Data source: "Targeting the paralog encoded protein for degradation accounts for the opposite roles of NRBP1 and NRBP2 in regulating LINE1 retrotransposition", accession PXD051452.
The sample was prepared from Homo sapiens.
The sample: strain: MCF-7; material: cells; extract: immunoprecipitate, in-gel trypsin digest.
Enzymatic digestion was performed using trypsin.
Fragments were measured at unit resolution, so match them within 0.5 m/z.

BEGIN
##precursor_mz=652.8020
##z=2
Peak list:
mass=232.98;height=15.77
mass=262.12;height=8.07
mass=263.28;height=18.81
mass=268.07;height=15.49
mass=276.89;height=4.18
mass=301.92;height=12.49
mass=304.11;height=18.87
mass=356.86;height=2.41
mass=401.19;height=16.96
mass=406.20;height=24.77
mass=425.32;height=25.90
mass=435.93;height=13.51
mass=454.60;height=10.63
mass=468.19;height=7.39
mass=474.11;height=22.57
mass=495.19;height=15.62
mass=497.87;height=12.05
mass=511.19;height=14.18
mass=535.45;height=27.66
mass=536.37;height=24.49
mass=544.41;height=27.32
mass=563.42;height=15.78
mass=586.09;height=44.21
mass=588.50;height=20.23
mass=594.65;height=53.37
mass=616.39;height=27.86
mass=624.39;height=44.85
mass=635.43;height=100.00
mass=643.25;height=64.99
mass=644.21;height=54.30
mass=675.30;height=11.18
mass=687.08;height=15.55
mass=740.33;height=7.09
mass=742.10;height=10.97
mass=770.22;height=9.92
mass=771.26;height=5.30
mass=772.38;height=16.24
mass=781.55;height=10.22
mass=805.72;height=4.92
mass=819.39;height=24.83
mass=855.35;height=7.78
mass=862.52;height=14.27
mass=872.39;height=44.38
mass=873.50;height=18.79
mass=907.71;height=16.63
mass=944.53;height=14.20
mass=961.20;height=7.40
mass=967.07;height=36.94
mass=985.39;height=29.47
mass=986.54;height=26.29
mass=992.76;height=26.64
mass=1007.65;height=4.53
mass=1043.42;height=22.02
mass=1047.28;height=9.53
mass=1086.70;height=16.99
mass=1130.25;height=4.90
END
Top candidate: M(+15.99)ATITM(+15.99)QAYSR [99%]
Molecular formula: C53H89N15O19S2
Calculated monoisotopic mass: 1303.5901 Da
From protein: Unconventional myosin-Vc (MYO5C, Q9NQX4)
Protein positions: 832-842
Organism: Homo sapiens
Measured neutral mass: 1303.589 Da
Order taken from the database: M1-A2, T5-M6, Q7-A8, S10-R11
Peaks accounted for: y2 262.12, y3 425.32, y5 624.39, y7 872.39, y8 985.39, y9 1086.70, b9 1043.42, y7-NH3 855.35, b8-H2O 862.52, y7 13C 873.50